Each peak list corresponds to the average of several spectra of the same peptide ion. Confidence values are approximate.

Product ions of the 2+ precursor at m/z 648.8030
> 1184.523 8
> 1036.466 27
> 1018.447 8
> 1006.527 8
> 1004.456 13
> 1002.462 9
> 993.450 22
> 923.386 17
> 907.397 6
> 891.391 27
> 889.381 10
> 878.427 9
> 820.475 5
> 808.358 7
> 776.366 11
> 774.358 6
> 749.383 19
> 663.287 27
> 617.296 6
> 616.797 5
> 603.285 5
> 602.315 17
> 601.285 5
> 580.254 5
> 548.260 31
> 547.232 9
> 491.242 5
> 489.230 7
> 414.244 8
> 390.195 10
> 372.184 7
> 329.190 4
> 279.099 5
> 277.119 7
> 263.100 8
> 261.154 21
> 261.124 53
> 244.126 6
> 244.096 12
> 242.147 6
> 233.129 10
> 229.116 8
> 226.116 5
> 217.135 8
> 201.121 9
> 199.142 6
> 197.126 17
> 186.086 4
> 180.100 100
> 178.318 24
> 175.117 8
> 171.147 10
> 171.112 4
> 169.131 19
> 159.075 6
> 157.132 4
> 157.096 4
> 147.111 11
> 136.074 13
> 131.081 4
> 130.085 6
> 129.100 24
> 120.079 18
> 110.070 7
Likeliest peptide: IM[Oxidation]IDL[Dioxidation]DGTENK, near certain
PTMs: oxidation on M2 and dioxidation on L5 | Theoretical neutral mass: 1295.5915 Da | Explained intensity: 35% | Stretches of unproven order: I1-M2
Interpreted peaks: [(147.111, "y1"), (261.154, "y2"), (390.195, "y3"), (491.242, "y4"), (548.260, "y5"), (663.287, "y6"), (808.358, "y7"), (923.386, "y8"), (261.124, "b2"), (489.230, "b4"), (907.397, "b8"), (129.100, "y1-H2O"), (130.085, "y1-NH3"), (244.126, "y2-NH3"), (372.184, "y3-H2O"), (197.126, "b2-CH4SO"), (889.381, "b8-H2O"), (233.129, "a2"), (616.797, "p-CH4SO 2+"), (617.296, "p-CH4SO 2+ 13C")]

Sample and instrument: The material is from Escherichia coli. Precursor fragmentation: HCD.